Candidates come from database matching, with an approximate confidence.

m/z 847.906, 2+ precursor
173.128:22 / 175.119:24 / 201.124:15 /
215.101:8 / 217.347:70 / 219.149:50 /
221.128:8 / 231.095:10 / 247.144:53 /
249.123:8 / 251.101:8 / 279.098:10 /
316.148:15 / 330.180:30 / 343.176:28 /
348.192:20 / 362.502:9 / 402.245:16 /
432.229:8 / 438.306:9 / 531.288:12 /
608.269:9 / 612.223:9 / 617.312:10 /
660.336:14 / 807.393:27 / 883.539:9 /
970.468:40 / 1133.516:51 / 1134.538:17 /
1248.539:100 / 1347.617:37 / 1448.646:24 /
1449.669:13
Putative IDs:
1) VFTVDYYFEEVQR - 0.99
Mods: none
Chemical formula: C80H111N17O24
Intensity explained: 75%
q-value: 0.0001
Source protein: Copine-7 (CPNE7, Q9UBL6)
Position in protein: 76-88
Taxon: Homo sapiens
Annotated peaks:
ion	m/z
int TV-CO	173.128
y1	175.119
int TV	201.124
int VD	215.101
a2	219.149
int FT-CO	221.128
b2	247.144
int FT	249.123
int DY-CO	251.101
int DY	279.098
int TVD	316.148
b3-H2O	330.180
b3	348.192
y3	402.245
y4	531.288
y5	660.336
y6	807.393
y7	970.468
y8	1133.516
y9	1248.539
y10	1347.617
y11	1448.646

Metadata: Biological source: Homo sapiens. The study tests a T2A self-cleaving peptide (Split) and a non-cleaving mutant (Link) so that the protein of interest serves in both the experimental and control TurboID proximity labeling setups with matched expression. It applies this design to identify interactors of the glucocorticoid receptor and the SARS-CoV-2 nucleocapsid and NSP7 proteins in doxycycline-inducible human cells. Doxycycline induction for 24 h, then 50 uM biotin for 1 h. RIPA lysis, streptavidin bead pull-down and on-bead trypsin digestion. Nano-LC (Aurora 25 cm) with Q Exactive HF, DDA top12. Protein digestion was performed with trypsin. The spectra were recorded on Q Exactive HF. Where isotope peaks gave a fragment's charge, it was converted to its singly charged m/z.